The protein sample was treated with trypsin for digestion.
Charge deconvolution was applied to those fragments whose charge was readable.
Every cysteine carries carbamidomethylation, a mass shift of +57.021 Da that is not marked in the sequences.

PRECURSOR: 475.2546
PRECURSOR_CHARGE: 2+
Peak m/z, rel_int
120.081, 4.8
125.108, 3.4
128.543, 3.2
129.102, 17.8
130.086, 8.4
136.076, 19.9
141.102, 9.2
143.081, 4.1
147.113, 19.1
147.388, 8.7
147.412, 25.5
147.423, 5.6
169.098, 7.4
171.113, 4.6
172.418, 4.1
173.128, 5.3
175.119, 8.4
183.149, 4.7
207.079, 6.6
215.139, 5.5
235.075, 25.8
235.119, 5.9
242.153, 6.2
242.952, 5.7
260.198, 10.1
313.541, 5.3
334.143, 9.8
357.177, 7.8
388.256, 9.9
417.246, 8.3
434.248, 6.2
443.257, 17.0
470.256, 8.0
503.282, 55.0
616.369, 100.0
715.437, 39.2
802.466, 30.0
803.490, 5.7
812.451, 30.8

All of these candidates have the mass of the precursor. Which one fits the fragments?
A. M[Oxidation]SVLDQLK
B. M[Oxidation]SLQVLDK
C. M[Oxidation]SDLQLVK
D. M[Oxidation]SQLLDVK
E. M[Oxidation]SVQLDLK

A, namely M[Oxidation]SVLDQLK.

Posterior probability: 99%
Fragment ions: 616.369: y5; 503.282: y4; 715.437: y6; 802.466: y7; 235.075: b2; 147.113: y1; 129.102: y1-H2O; 443.257: precursor-CH4SO++; 260.198: y2; 388.256: y3; 334.143: b3; 130.086: y1-NH3; 357.177: LDQ internal; 207.079: a2